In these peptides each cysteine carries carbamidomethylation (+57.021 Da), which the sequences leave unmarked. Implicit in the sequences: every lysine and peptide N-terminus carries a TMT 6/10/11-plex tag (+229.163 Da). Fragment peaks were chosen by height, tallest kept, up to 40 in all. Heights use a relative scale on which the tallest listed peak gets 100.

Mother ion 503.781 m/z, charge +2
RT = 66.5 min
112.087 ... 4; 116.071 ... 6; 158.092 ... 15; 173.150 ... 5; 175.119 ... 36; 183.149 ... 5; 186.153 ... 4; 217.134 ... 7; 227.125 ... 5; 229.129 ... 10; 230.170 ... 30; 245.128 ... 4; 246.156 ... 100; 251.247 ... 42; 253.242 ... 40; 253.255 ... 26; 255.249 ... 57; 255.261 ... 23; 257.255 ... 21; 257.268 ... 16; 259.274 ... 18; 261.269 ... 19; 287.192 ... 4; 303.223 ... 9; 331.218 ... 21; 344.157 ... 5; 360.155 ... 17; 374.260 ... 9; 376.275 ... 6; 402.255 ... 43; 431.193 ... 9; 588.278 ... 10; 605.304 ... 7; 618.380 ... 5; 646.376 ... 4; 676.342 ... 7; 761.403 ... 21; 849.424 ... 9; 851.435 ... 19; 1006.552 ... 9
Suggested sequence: TAPFDAR - confident
Chemical formula: C42[13C]4H72N11[15N]O13
Intensity explained: 54%
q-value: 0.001
Neutral mass: 1005.547 Da
Residues the ladder does not order: P3-F4
Peak assignments: 175.119 [y_1], 246.156 [y_2], 605.304 [y_5], 676.342 [y_6], 331.218 [b_1], 402.255 [b_2], 646.376 [b_4], 761.403 [b_5], 158.092 [y_1-NH3], 229.129 [y_2-NH3], 344.157 [y_3-NH3], 588.278 [y_5-NH3], 303.223 [a_1], 374.260 [a_2], 618.380 [a_4], 1006.552 [parent], 217.134 [int. PF-CO], 245.128 [int. PF], 360.155 [int. PFD], 431.193 [int. APFD], 112.087 [imm. R-NH3], 230.170 [intact tag]

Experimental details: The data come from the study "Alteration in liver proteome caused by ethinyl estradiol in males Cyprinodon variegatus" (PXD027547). The material is from Cyprinodon variegatus. Experimental condition: run type: fraction series; material: liver; sex: male; TMT mix: 5 ethinyl estradiol 100 ng/L pools and 5 solvent control (DMSO) pools; time: 7 days exposure. Enzyme: trypsin. The peptides were measured on LTQ Orbitrap Elite.